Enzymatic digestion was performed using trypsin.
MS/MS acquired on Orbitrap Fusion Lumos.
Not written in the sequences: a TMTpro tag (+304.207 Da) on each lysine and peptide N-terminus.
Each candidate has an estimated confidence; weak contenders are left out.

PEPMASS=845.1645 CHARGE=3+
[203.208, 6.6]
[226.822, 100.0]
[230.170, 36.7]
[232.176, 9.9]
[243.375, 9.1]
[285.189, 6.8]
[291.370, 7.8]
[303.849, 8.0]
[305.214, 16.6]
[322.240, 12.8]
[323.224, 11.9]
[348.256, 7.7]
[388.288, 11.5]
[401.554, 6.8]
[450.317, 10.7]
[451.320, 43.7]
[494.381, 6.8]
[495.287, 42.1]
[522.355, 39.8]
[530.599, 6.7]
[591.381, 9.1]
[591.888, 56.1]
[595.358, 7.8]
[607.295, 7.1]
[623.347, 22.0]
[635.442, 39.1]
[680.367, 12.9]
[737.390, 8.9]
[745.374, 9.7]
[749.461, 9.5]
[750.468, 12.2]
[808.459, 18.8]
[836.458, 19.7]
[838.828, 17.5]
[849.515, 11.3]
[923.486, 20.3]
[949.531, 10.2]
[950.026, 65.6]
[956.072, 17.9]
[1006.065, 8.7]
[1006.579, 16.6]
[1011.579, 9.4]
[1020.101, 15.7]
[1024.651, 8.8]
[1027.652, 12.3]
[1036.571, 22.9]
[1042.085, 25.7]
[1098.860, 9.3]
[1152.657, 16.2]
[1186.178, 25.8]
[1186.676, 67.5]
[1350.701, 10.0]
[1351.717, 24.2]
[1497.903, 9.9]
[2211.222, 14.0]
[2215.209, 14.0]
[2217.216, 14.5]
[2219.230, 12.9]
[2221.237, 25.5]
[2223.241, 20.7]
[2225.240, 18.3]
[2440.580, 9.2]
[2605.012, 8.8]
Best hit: W[Trp->Kynurenin]QGGVSLSLDKDIAK - 90%
Modifications: oxidation to kynurenine on W1
Formula: C95[13C]21H192N22[15N]6O33
Precursor error: -0.7 ppm
Intensity explained: 47%
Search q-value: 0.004
Source protein: Uncharacterized protein (Bd2005, Q6MLK3)
Location: 214-228
Organism: Bdellovibrio bacteriovorus
Precursor neutral mass: 2532.472 Da
Residues the ladder does not order: S8-D10
Labelled peaks:
intact tag 305.21
y1 451.32
b1 495.29
y2 522.36
y5²⁺ 591.89
a2 595.36
b2 623.35
y3 635.44
b3 680.37
b4 737.39
y8²⁺ 749.46
y4 750.47
a5 808.46
b5 836.46
y10²⁺ 849.52
b6 923.49
b12²⁺ 950.03
y13²⁺ 956.07
y14²⁺ 1020.10
b7 1036.57
b14²⁺ 1042.09
b10 1351.72
y8 1497.90